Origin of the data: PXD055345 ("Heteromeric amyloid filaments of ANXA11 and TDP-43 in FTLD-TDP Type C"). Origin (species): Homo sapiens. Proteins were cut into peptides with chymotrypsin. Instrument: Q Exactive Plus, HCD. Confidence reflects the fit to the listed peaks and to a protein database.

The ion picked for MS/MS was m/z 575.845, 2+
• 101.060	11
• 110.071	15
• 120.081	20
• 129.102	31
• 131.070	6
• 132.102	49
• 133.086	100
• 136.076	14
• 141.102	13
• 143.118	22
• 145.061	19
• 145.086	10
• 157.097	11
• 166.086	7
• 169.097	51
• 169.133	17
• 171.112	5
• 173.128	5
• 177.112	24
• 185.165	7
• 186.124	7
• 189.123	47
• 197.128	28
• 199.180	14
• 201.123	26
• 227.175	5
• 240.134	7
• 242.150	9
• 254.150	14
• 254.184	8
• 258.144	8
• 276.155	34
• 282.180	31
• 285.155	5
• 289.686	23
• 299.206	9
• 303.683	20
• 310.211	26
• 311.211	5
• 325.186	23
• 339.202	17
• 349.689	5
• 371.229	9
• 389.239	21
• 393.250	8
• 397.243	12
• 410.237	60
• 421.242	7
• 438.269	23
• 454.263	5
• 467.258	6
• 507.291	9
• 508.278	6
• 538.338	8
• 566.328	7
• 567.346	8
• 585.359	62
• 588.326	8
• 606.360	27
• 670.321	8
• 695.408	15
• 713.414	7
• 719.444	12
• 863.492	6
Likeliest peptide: GVPAIQPVLSGL (prob. 99%)
Mods: none | Calculated monoisotopic mass: 1149.6758 Da | Explained intensity: 49% | Precursor neutral mass: 1149.675 Da | Termini: one end was not made by the enzyme | Order not shown by the fragments: G1-V2, P7-V8
Assigned peaks: 132.102 [y1+], 189.123 [y2+], 276.155 [y3+], 389.239 [y4+], 585.359 [y6+], 713.414 [y7+], 157.097 [b2+], 254.150 [b3+], 325.186 [b4+], 438.269 [b5+], 566.328 [b6+], 171.112 [y2-H2O+], 258.144 [y3-H2O+], 371.229 [y4-H2O+], 567.346 [y6-H2O+], 695.408 [y7-H2O+], 129.102 [a2+], 282.180 [int. PAI], 310.211 [int. PVL], 339.202 [int. IQP], 397.243 [int. PVLS], 410.237 [int. PAIQ], 454.263 [int. PVLSG], 507.291 [int. PAIQP], 606.360 [int. PAIQPV]